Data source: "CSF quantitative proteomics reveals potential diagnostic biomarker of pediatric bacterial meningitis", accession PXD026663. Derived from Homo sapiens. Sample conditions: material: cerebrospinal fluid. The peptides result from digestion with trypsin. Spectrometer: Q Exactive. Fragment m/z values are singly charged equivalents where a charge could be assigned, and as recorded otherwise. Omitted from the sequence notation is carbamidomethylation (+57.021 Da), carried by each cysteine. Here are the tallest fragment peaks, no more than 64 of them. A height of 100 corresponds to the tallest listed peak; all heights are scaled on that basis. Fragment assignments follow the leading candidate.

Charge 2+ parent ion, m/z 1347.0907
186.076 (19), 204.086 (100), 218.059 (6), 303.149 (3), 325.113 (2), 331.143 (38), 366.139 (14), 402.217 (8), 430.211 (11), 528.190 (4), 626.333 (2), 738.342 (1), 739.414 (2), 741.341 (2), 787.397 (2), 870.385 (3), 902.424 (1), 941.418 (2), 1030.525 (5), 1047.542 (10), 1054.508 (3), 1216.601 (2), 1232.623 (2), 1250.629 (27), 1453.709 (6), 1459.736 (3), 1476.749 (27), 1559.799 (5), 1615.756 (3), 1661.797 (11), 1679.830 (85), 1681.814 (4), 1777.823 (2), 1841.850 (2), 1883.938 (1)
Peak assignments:
ion	m/z
y6	738.342
y9 +PVL	1047.542
b2 +CG	218.059
b3 +L	331.143
b4 +V	430.211
b6 +PV	626.333
b7 +L	739.414
b11	1216.601
y9-NH3	1030.525
a3	303.149
a4	402.217
HexNAc-H2O oxonium	186.076
HexNAc oxonium	204.086
HexHexNAc oxonium	366.139
Hex2HexNAc oxonium	528.190
Y0	1476.749
Y1	1679.830
Best candidate: CGLVPVLAENYN[Glycan:HexNAc2Hex5]K
Match probability: 90%
Calculated mass: 2692.1671 Da; Mass error: -0.1 ppm; Intensity explained: 81%; Cleavages seen: 6 of 12; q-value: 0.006; Protein: Serotransferrin (TF, P02787); Taxon: Homo sapiens